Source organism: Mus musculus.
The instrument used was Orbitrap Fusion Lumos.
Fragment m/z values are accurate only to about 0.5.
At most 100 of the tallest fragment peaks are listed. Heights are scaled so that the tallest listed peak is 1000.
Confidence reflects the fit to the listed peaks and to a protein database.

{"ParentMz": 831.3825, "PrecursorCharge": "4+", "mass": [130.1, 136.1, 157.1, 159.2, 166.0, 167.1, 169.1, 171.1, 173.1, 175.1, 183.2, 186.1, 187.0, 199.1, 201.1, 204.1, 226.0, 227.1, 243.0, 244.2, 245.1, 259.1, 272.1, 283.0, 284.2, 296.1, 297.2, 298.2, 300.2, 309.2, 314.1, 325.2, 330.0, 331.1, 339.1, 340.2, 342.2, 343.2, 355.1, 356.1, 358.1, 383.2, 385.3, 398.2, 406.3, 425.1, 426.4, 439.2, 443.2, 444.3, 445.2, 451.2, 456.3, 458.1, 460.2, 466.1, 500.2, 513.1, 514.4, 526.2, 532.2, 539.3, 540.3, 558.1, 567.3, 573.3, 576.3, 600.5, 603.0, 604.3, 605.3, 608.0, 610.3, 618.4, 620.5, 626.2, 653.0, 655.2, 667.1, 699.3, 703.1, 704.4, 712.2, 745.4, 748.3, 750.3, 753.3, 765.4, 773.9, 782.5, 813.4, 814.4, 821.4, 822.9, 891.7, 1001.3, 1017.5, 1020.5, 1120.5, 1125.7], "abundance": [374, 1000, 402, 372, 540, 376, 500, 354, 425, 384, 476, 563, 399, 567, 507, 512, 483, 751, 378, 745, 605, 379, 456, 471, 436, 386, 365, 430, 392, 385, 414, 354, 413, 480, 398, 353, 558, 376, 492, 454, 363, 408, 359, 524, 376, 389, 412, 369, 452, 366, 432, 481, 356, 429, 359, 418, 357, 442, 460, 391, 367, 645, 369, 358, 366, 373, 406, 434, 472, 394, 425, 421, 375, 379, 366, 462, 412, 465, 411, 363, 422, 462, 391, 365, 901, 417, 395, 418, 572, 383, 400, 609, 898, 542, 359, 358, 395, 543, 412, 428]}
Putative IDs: not identified
Measured neutral mass: 3321.501 Da